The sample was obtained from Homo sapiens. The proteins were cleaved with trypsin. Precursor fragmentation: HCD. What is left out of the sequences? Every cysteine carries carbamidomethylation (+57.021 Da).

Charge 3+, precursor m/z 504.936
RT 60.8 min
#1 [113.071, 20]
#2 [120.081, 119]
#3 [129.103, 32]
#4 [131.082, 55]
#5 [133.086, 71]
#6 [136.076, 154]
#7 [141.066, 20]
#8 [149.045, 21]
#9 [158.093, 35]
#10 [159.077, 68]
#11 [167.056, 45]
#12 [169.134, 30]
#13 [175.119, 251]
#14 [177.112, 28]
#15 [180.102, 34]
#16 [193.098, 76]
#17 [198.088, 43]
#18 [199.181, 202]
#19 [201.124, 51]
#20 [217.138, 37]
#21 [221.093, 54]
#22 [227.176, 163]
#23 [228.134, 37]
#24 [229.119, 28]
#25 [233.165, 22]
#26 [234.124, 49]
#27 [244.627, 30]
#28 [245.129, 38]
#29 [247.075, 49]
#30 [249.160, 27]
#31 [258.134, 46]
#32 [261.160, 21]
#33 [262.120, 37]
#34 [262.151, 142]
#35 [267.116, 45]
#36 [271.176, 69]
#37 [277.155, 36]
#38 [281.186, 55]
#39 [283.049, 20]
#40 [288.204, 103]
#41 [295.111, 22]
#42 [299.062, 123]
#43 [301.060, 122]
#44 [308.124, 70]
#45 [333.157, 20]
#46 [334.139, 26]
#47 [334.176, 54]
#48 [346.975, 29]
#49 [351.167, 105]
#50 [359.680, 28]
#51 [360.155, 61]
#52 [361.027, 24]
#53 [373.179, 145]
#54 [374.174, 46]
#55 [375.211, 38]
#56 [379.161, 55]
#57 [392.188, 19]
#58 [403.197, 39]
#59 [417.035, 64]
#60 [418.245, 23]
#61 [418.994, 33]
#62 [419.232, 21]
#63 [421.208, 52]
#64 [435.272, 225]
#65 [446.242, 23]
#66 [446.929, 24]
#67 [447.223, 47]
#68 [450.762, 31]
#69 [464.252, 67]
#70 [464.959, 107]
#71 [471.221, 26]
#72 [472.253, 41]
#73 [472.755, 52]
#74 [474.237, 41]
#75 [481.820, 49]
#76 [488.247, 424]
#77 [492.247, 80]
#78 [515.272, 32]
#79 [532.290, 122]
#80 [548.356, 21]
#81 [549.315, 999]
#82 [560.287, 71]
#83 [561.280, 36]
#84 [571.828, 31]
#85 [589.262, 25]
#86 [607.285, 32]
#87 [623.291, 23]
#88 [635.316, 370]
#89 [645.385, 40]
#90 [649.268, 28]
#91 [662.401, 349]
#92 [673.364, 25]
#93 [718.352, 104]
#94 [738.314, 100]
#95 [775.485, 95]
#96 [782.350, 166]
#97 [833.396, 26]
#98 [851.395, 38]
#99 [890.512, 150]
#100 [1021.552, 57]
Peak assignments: y1 (175.119), y2 (288.204), y3 (435.272), y4 (549.315), y5 (662.401), y6 (775.485), y7 (890.512), y8 (1021.552), b2 (159.077), b4 (379.161), b5 (492.247), b6 (623.291), b7 (738.314), b8 (851.395), y1-NH3 (158.093), y2-NH3 (271.176), y3-NH3 (418.245), y4-NH3 (532.290), b2-H2O (141.066), b3-H2O (198.088), b5-H2O (474.237), a2 (131.082), a4 (351.167), a5 (464.252), int(GY-CO) (193.098), int(LI-CO) (199.181), int(DL-CO) (201.124), int(GY) (221.093), int(LI) (227.176), int(IN) (228.134), int(DL) (229.119), int(FL-CO) (233.165), int(NF-CO) (234.124), int(MD) (247.075), int(YL-CO) (249.160), int(FL) (261.160), int(NF) (262.120), int(YL) (277.155), int(SGY) (308.124), int(GYL) (334.176), int(SGYL) (421.208), immonium F (120.081), immonium Y (136.076)
Peptide: ASGYLMDLINFLR, 0.99
Formula: C69H109N17O19S | Share of listed intensity explained: 57% | Bonds covered: 10 of 12 | Protein: Exocyst complex component 6 (EXOC6, Q8TAG9) | Position in protein: 629-641 | Species: Homo sapiens | Measured neutral mass: 1511.786 Da